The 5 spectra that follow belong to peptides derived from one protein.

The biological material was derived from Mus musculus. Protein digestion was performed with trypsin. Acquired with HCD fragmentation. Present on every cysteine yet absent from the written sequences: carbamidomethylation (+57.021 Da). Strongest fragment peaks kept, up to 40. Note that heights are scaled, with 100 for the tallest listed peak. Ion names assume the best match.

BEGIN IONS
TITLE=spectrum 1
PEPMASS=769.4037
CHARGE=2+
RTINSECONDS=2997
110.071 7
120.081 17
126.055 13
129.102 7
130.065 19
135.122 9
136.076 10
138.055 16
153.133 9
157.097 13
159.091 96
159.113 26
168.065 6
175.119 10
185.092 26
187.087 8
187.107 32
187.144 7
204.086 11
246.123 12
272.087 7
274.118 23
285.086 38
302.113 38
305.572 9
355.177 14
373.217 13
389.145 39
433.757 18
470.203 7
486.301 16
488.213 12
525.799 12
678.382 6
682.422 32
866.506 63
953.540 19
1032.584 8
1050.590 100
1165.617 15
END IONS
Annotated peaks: 153.133 y1+ +K[Label:13C(6)] | 373.217 y3+ +GY | 486.301 y4+ +L | 682.422 y6+ +PV | 866.506 y8+ +PS | 433.757 y8++ | 953.540 y9+ +S | 1050.590 y10+ +P | 525.799 y10++ | 1165.617 y11+ +D | 187.107 b2+ +VS | 488.213 b4+ +WD | 135.122 y1-H2O+ | 1032.584 y10-H2O+ | 355.177 b3-H2O+ | 470.203 b4-H2O+ | 159.113 a2+ | 157.097 PS-CO internal | 185.092 PS internal | 246.123 SW-CO internal | 274.118 SW internal | 302.113 WD internal | 389.145 SWD internal | 136.076 imm. Y | 159.091 imm. W
Suggested sequence: VSWDPSPSPVLGYK[Label:13C(6)] (99%)

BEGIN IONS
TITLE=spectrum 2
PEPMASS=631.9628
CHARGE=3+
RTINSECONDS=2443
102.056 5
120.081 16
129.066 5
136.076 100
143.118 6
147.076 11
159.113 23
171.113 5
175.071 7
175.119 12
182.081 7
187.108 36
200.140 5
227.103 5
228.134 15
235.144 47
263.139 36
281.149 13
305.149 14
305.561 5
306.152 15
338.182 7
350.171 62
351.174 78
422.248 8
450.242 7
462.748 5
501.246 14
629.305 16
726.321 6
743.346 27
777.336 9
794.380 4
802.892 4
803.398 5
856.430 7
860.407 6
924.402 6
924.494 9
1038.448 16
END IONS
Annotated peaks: 175.119 y1+ +R | 338.182 y2+ +Y | 501.246 y3+ +Y | 629.305 y4+ +Q | 743.346 y5+ +N | 856.430 y6+ +L | 802.892 y12++ | 860.407 y13++ +D | 175.071 b2+ +SS | 777.336 b7+ | 924.402 b8+ +F | 1038.448 b9+ +N | 726.321 y5-NH3+ | 794.380 y12-NH3++ | 147.076 a2+ | 102.056 imm. E | 120.081 imm. F | 136.076 imm. Y | 803.398 y12++ M+1
Suggested sequence: SSDTRTEFNLNQYYR (99%)

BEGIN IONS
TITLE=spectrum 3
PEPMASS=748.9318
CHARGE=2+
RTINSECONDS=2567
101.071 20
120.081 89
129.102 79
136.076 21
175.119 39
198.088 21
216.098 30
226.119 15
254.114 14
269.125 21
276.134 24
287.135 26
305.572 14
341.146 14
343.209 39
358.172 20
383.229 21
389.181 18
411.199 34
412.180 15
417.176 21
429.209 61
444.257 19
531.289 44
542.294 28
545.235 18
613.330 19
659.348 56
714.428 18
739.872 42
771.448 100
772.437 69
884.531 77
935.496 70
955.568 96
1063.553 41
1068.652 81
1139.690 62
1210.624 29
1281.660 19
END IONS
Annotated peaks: 175.119 y1+ +R | 714.428 y6+ | 771.448 y7+ +G | 884.531 y8+ +L | 955.568 y9+ +A | 1068.652 y10+ +L | 1139.690 y11+ +A | 358.172 b3+ +NDK | 429.209 b4+ +A | 542.294 b5+ +L | 613.330 b6+ +A | 341.146 b3-NH3+ | 411.199 b4-H2O+ | 412.180 b4-NH3+ | 101.071 imm. Q
Suggested sequence: NDKALALGALQNIR (99%)

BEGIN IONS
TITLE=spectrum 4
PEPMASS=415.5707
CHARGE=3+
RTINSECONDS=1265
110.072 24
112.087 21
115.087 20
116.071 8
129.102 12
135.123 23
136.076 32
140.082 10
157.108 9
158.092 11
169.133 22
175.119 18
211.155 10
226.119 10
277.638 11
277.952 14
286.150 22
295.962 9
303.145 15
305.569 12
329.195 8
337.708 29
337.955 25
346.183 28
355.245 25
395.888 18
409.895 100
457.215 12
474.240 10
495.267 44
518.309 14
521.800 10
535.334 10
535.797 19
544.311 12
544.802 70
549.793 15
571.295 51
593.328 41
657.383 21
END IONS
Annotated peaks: 175.119 y1+ +R | 346.183 y4+ +GGG | 474.240 y5+ +Q | 571.295 y6+ +P | 286.150 y6++ | 495.267 y9++ +VYR | 544.802 y10++ +V | 355.245 b3+ +RVV | 518.309 b4+ +Y | 337.708 b5++ +R | 535.797 b10++ | 157.108 y1-H2O+ | 158.092 y1-NH3+ | 457.215 y5-NH3+ | 277.638 y6-NH3++ | 657.383 b5-NH3+ | 329.195 b5-NH3++ | 409.895 precursor-NH3+++ | 226.119 PQ internal | 112.087 imm. R-NH3 | 136.076 imm. Y
Suggested sequence: RVVYRPQGGGR (99%)

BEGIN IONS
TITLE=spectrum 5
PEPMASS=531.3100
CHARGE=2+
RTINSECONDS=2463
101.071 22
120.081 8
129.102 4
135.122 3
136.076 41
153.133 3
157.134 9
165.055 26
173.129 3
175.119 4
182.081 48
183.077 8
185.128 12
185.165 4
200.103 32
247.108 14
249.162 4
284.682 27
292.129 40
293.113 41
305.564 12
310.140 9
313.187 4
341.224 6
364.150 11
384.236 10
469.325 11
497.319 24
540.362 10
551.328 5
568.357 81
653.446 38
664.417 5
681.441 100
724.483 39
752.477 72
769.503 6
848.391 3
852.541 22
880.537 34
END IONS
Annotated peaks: 182.081 y1+ +Y | 310.140 y2+ +Q | 384.236 b3+ +RVQ | 497.319 b4+ +I | 249.162 b4++ | 568.357 b5+ +A | 284.682 b5++ | 681.441 b6+ +L | 341.224 b6++ | 752.477 b7+ +A | 880.537 b8+ +Q | 292.129 y2-H2O+ | 293.113 y2-NH3+ | 364.150 y3-NH3+ | 551.328 b5-NH3+ | 664.417 b6-NH3+ | 469.325 a4+ | 540.362 a5+ | 653.446 a6+ | 724.483 a7+ | 852.541 a8+ | 157.134 IA-CO internal | 185.128 IA internal | 200.103 AQ internal | 313.187 QIA internal | 101.071 imm. Q | 136.076 imm. Y
Suggested sequence: RVQIALAQY (99%)

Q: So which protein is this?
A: Collagen alpha-1(XII) chain (Col12a1, Q60847).